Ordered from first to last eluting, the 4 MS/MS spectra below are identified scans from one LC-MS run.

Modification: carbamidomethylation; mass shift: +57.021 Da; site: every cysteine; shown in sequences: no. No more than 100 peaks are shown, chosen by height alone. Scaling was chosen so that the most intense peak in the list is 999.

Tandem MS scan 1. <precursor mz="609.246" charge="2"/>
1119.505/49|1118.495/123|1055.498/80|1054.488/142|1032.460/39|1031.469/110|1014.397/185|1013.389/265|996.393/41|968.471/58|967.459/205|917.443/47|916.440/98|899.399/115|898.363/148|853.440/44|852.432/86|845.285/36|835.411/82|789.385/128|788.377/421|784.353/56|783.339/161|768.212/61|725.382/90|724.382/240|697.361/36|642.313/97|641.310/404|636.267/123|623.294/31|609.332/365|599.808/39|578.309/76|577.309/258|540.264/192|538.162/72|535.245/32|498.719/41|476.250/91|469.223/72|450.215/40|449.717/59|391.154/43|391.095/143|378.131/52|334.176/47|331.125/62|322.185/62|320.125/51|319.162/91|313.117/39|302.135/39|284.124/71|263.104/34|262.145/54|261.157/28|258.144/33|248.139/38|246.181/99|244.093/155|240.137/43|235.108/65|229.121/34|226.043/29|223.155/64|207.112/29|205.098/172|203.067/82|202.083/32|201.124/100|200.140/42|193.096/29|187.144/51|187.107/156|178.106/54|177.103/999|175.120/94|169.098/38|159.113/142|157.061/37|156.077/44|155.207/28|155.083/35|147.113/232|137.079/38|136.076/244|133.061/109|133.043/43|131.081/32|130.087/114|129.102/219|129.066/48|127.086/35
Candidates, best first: {"GFDDFCDDVK": "99%"}
Molecular formula: C52H72N12O20S; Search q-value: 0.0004
Explained peaks:
y1-18: 129.10
y1-17: 130.09
immonium C(cam): 133.04
y1: 147.11
a2: 177.10
a2 iso1: 178.11
b2: 205.10
y2: 246.18
b3: 320.13
internal FDD: 378.13
internal CDD: 391.10
internal DDFC: 538.16
y5: 636.27
y6: 783.34
y7: 898.36
y8: 1013.39
y8 iso1: 1014.40

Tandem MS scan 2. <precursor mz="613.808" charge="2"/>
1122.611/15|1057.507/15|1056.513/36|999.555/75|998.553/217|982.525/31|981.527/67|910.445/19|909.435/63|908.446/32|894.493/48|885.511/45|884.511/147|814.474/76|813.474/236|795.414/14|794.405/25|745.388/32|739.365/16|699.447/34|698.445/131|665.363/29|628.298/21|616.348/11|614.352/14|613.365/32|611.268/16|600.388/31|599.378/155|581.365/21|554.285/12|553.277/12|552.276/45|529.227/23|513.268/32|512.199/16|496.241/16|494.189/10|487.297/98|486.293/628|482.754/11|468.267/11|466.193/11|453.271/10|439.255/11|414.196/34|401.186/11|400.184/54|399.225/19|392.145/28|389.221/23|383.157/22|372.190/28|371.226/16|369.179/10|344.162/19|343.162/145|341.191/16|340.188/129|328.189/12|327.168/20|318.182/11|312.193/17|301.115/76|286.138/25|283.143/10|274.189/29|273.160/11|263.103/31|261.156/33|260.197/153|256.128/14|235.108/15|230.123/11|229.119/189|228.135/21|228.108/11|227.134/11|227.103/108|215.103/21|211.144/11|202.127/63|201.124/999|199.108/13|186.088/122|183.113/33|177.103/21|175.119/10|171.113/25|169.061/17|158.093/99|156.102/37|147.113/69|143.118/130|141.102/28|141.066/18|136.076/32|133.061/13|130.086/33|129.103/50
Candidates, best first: {"GLFDEIYQNK": "90%"}
Molecular formula: C56H83N13O18; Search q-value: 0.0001
Explained peaks:
y1-18: 129.10
y1-17: 130.09
immonium Y: 136.08
a2: 143.12
y1: 147.11
b2: 171.11
y2: 261.16
b3: 318.18
y3-17: 372.19
y4: 552.28
y4 iso1: 553.28
y5: 665.36
y6: 794.41
y6 iso1: 795.41
y7: 909.44
y7 iso1: 910.45
Likely also present: DINADVLPEIK/2 at m/z 613.84, with b2 229.12, y2 260.20, b3 343.16, b4 414.20, y4 486.29, b5 529.23, y5 599.38, b6 628.30, y6 698.45, y7 813.47, y8 884.51, y9 998.55

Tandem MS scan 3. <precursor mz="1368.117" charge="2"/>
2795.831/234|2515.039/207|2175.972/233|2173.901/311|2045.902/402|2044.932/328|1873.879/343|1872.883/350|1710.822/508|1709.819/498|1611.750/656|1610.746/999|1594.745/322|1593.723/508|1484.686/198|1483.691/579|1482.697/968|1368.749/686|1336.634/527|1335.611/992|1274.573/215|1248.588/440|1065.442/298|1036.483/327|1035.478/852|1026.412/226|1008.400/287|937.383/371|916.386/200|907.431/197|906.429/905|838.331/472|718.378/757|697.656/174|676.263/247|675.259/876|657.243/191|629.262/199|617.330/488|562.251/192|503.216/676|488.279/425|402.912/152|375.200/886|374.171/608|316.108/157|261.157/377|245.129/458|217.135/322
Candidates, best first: {"TSPFEEGDYVQFSNVEGMTEINNK": "99%"}
Molecular formula: C118H175N29O44S; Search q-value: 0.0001
Explained peaks:
internal PF-28: 217.14
internal PF: 245.13
y2: 261.16
internal PFE: 374.17
y3: 375.20
y4: 488.28
internal PFEE: 503.22
b5: 562.25
y5: 617.33
internal PFEEGD: 675.26
internal PFEEGD iso1: 676.26
y6: 718.38
y8: 906.43
y8 iso1: 907.43
b9-18: 1008.40
b9: 1026.41
y9: 1035.48
y9 iso1: 1036.48
y11: 1248.59
y12: 1335.61
y13: 1482.70
y13 iso1: 1483.69
y13 iso2: 1484.69
y14-17: 1593.72
y14: 1610.75
y14 iso1: 1611.75
y15: 1709.82
y15 iso1: 1710.82
y16: 1872.88
y16 iso1: 1873.88
y18: 2044.93

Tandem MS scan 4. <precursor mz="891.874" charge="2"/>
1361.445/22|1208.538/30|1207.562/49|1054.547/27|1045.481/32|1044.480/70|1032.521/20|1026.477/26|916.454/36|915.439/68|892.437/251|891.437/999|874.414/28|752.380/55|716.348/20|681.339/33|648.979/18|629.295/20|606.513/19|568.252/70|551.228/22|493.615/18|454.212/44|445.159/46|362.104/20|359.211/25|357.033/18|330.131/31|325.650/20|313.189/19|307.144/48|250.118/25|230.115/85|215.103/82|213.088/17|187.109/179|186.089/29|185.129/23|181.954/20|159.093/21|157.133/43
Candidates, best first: {"DVDDMYEYALNFCK": "99%"}
Molecular formula: C78H111N17O27S2; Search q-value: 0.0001
Explained peaks:
internal AL-28: 157.13
internal AL: 185.13
a2: 187.11
b2: 215.10
y2: 307.14
b3: 330.13
internal DDM: 362.10
b4: 445.16
y3: 454.21
y4-17: 551.23
y4: 568.25
y5: 681.34
y6: 752.38
y7: 915.44
y8-18: 1026.48
y8: 1044.48
y8 iso1: 1045.48
y9: 1207.56

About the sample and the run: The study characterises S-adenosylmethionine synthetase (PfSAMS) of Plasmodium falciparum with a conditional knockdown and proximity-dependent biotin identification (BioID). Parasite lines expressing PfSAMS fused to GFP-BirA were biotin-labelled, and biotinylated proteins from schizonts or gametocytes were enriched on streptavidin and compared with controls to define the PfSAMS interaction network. Recorded for this sample: organism: Plasmodium falciparum; strain: NF54; extract: streptavidin pull-down of biotinylated proteins; method: nanoLC-MS/MS Orbitrap Exploris 480 DDA positive mode. Proteolytic enzyme: trypsin. Peptide fragmentation: HCD.